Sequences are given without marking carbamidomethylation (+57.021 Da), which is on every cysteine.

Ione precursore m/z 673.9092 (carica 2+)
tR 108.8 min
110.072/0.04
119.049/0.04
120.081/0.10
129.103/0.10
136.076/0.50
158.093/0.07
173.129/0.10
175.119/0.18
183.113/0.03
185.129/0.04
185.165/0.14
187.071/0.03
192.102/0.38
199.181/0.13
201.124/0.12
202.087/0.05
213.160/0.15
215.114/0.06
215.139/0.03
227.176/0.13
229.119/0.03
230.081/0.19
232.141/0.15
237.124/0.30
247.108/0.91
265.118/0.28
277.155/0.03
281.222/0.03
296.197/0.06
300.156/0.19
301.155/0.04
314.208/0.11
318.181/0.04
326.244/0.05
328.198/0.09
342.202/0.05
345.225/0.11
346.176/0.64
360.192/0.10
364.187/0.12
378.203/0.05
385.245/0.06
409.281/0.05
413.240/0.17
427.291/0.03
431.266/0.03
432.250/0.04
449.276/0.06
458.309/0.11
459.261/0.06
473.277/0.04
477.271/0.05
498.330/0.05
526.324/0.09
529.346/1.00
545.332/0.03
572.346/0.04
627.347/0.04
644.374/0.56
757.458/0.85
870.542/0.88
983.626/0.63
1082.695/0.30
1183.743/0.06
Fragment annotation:
* 136.08 = imm Y
* 158.09 = y1-17
* 173.13 = TV-28 internal
* 175.12 = y1
* 183.11 = TV-18 internal
* 185.13 = AL internal
* 185.17 = VL-28 internal
* 187.07 = DA internal
* 199.18 = LL-28 internal
* 201.12 = TV internal
* 213.16 = VL internal
* 215.11 = y2-17
* 227.18 = LL internal
* 229.12 = LD internal
* 232.14 = y2
* 237.12 = a2
* 247.11 = b2-18
* 265.12 = b2
* 296.20 = TVL-18 internal
* 300.16 = LDA internal
* 314.21 = TVL internal
* 326.24 = VLL internal
* 328.20 = y3-17
* 342.20 = LLD internal
* 345.23 = y3
* 346.18 = b3-18
* 364.19 = b3
* 413.24 = LLDA internal
* 427.29 = TVLL internal
* 449.28 = a4
* 458.31 = y4
* 459.26 = b4-18
* 477.27 = b4
* 529.35 = y5
* 572.35 = b5-18
* 627.35 = y6-17
* 644.37 = y6
* 757.46 = y7
* 870.54 = y8
* 983.63 = y9
* 1082.70 = y10
* 1183.74 = y11
Candidate peptides:
1. YTVLLLDALLGR (almost certain)
PTMs: none | Matched intensity: 86% | Bond coverage: 11 of 11 | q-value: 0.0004 | Protein: Pulmonary surfactant-associated protein B (Sftpb, P50405) | Position in protein: 244-255 | Precursor neutral mass: 1345.804 Da

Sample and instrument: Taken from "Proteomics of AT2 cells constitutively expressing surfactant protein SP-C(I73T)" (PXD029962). The sample is from Mus musculus. The sample: strain: C57BL/6J; material: isolated lung alveolar type 2 cells; genotype: wild type (WT/CreERT). Proteins were subjected to digestion with trypsin. The mass spectrometer used was Q Exactive HF, with HCD as the fragmentation method.